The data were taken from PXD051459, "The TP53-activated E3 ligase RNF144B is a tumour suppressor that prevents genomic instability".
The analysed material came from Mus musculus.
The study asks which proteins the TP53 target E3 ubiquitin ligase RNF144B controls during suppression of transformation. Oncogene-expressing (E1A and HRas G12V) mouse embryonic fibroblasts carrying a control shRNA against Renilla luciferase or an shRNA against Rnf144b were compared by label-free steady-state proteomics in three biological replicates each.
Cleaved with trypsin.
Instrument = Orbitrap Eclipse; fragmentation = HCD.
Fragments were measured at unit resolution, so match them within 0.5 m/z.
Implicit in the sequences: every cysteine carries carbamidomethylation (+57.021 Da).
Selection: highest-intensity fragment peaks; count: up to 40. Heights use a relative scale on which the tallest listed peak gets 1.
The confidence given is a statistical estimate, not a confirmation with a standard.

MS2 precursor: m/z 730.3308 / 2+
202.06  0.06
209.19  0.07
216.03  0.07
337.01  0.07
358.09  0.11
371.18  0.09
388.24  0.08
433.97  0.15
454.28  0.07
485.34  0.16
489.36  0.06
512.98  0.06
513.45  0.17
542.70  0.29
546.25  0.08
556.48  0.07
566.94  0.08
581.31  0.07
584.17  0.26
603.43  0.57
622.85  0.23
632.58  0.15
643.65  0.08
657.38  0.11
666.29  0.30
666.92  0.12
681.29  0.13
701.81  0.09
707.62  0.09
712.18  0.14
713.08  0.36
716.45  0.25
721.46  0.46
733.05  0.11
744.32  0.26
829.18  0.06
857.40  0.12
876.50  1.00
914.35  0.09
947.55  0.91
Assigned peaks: 388.24 y3; 489.36 y4; 546.25 y5; 603.43 y6; 716.45 y7; 876.50 y8; 947.55 y9; 622.85 y11++; 666.29 y12++; 701.81 y13++; 216.03 b3; 584.17 b6; 744.32 b7; 857.40 b8; 914.35 b9; 371.18 y3-NH3; 657.38 y12-H2O++; 358.09 b4-H2O; 485.34 a5; 721.46 precursor-H2O++
Assignment: GASCHACIGGTNVR - 0.99
Elemental formula: C56H94N22O20S2 | Share of listed intensity explained: 69% | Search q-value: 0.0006 | Protein's organism: Mus musculus | Observed mass: 1458.647 Da | Cleavage: one end was not made by the enzyme | Order taken from the database: C4-H5, N12-R14